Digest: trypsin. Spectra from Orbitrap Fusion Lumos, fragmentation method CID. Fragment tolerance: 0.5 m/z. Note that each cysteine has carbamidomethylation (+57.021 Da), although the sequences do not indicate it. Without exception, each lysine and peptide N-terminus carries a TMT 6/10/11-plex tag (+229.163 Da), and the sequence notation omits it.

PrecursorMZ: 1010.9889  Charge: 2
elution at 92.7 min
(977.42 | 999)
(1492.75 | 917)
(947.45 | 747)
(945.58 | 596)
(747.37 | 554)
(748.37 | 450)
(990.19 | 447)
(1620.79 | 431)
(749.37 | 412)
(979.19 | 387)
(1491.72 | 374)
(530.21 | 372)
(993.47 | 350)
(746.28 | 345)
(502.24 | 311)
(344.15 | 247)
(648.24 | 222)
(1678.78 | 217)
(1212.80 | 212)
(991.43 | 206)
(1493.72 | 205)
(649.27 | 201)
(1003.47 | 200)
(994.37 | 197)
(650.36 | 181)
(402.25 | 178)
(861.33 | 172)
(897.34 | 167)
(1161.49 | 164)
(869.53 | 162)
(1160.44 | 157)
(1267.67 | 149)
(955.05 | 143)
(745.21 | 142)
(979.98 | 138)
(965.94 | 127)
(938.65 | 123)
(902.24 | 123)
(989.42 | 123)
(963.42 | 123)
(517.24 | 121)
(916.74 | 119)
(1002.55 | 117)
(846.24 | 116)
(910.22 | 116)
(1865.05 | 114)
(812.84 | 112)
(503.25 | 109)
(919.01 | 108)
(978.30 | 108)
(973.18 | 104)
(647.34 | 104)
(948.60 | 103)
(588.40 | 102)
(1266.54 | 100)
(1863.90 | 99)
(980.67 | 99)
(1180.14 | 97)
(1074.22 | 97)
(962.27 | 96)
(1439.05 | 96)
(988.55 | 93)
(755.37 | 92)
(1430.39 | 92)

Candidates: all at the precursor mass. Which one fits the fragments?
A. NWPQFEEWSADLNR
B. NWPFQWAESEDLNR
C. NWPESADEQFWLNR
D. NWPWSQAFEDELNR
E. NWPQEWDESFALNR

A, that is, NWPQFEEWSADLNR. Ion types: b and y; matched: 13 for A, 7 for B, 6 for C, 6 for D and 7 for E.

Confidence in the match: 99%
Marked peaks:
* 344.15 = b1
* 402.25 = y3
* 502.24 = a2
* 517.24 = y4
* 530.21 = b2
* 588.40 = y5
* 746.28 = y12²⁺
* 755.37 = b4
* 861.33 = y7
* 902.24 = b5
* 990.19 = y8
* 1003.47 = a6
* 1160.44 = b7
* 1266.54 = y10
* 1491.72 = y12